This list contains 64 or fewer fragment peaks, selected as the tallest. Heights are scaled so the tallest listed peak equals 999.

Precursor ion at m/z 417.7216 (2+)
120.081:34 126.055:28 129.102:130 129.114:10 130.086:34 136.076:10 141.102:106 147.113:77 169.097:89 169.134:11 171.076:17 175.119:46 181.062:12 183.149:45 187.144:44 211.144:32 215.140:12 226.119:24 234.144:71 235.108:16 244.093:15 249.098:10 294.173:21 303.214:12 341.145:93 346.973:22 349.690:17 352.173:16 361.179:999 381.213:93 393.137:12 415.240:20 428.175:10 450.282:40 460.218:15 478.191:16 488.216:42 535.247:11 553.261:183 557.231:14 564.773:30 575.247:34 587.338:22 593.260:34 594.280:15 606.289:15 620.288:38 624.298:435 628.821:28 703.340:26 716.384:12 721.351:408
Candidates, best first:
1) IPAGDFSK	almost certain, 99%
Share of listed intensity explained: 84%
Backbone bonds with an ion: 6 of 7
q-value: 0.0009
Taxon: Dicentrarchus labrax
Observed mass: 833.429 Da
Explained peaks:
ion	m/z
F immonium	120.081
y1-18	129.102
y1-17	130.086
int(PA-28)	141.102
y1	147.113
int(PA)	169.097
a2	183.149
b2	211.144
int(PAG)	226.119
y2	234.144
int(FS)	235.108
int(AGD)	244.093
int(PAGD)	341.145
y7-18^2	352.173
y7^2	361.179
y3	381.213
int(PAGDF)	488.216
y5-18	535.247
y5	553.261
int(PAGDFS)	575.247
y6-18	606.289
y6	624.298
y7-18	703.340
y7	721.351

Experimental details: The sample derives from Dicentrarchus labrax. The sample: material: blood serum. For digestion, trypsin was used. Data were collected on Orbitrap Exploris 480.